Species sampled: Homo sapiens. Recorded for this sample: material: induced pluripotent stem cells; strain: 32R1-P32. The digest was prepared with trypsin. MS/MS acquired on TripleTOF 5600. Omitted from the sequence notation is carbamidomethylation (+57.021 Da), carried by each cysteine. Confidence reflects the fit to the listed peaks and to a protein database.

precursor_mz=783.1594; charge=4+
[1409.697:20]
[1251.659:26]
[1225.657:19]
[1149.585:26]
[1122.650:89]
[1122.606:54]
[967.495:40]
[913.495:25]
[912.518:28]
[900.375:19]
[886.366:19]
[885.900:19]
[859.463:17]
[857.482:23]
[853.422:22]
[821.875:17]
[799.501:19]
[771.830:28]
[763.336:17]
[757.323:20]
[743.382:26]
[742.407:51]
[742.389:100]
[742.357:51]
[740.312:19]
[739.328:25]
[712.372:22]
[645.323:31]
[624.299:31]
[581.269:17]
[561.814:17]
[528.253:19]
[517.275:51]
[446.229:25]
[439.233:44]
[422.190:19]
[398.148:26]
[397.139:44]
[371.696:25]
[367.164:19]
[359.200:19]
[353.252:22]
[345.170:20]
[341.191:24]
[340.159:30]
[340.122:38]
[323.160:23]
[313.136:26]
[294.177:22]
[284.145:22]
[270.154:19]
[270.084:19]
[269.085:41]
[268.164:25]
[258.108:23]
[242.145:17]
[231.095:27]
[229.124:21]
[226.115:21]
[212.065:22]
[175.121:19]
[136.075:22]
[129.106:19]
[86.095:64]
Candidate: GPGQVPTATSALSLELQEVEPLGLPQASPSR, 90%
Modifications: none; Molecular formula: C136H225N37O47; Theoretical neutral mass: 3128.6354 Da; Precursor mass error: -8.6 ppm; Explained intensity: 35%; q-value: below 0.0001; Species: Homo sapiens
Fragment annotation: [(742.389, "y7"), (86.095, "imm(L/I)"), (1122.606, "y11"), (517.275, "y5"), (439.233, "b5"), (967.495, "b11"), (645.323, "y6"), (340.159, "b4"), (1149.585, "b13-H2O"), (1251.659, "y12"), (446.229, "y4"), (268.164, "PLG internal"), (371.696, "y7++"), (341.191, "y3-H2O"), (1409.697, "b15"), (175.121, "y1"), (359.200, "y3"), (561.814, "y11++")]